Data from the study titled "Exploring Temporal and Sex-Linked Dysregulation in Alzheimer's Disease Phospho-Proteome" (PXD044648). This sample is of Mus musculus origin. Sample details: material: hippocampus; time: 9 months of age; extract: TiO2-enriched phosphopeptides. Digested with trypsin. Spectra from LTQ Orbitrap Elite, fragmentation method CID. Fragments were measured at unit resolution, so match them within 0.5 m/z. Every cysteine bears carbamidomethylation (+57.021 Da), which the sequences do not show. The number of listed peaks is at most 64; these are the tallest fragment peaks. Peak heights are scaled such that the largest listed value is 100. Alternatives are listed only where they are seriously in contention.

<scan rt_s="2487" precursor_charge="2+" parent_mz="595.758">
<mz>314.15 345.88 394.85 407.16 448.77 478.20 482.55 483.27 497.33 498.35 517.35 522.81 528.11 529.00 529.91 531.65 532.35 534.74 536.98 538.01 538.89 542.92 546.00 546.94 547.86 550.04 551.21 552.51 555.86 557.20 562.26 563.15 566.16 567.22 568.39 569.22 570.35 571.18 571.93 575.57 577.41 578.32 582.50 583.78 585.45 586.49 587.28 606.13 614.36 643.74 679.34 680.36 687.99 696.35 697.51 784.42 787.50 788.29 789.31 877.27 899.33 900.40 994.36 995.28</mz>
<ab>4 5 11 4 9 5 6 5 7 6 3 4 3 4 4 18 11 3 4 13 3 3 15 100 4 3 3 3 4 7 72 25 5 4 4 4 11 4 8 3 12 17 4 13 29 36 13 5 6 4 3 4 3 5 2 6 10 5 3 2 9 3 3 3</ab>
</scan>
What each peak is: 314.15 y2; 585.45 y5; 784.42 y7; 899.33 y8; 531.65 y9++; 407.16 b4; 478.20 b5; 696.35 y6-NH3; 578.32 a6; 546.94 p-H3PO4++; 586.49 p-H2O++; 697.51 y6-NH3 M+1; 900.40 y8 M+1
Peptide call: GAYDAQGTLS[Phospho]K
Est. probability: 95%
Elemental formula: C47H76N13O21P
Calculated monoisotopic mass: 1189.5016 Da
Explained intensity: 39%
Order not shown by the fragments: G1-A2, G7-L9, S10-K11